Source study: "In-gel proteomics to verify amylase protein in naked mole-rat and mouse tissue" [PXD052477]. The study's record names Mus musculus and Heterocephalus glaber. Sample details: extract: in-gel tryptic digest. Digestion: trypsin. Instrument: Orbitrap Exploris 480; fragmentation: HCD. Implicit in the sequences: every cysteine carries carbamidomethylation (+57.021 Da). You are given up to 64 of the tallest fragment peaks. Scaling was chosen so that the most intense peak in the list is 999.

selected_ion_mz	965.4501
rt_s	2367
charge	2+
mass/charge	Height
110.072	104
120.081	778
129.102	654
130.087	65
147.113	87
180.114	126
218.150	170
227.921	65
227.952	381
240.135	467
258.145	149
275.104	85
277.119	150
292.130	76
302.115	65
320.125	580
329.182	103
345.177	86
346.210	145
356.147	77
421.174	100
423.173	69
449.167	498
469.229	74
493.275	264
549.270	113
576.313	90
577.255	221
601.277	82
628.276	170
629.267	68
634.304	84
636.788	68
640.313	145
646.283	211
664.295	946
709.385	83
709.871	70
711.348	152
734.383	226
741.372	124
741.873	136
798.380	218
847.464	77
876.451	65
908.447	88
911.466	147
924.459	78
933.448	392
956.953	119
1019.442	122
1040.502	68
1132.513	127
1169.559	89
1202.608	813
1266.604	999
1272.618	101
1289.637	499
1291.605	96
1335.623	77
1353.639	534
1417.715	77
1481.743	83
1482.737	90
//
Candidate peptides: {"DGFEKSPEELSAM[+15.9949]FQAK": "99%"}
Mods: oxidation on M13 | Formula: C84H128N20O30S | Calculated mass: 1928.8826 Da | Bond coverage: 14 of 16 | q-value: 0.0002 | Measured neutral mass: 1928.886 Da
Peak labels: 120.081: imm F, 129.102: y1-H2O+, 130.087: y1-NH3+, 147.113: y1+, 218.150: y2+, 240.135: int. EK-H2O, 258.145: int. EK, 277.119: int. FE, 292.130: a3+, 302.115: b3-H2O+, 320.125: b3+, 329.182: y3-NH3+, 345.177: int. EKS, 346.210: y3+, 356.147: int. PEE, 421.174: a4+, 423.173: int. M[+15.9949]FQ, 449.167: b4+, 469.229: int. PEEL, 493.275: y4+, 549.270: a5+, 576.313: y5-CH4SO+, 577.255: b5+, 601.277: b11-H2O++, 636.788: b12-H2O++, 640.313: y5+, 646.283: b6-H2O+, 664.295: b6+, 711.348: y6+, 734.383: y7-CH4SO+, 741.372: y13++, 741.873: y13++ M+1, 798.380: y7+, 847.464: y8-CH4SO+, 911.466: y8+, 933.448: parent-CH4SO++, 956.953: parent-NH3++, 1019.442: b9+, 1040.502: y9+, 1132.513: b10+, 1169.559: y10+, 1202.608: y11-CH4SO+, 1266.604: y11+, 1289.637: y12-CH4SO+, 1335.623: y12-H2O+, 1353.639: y12+, 1481.743: y13+, 1482.737: y13+ M+1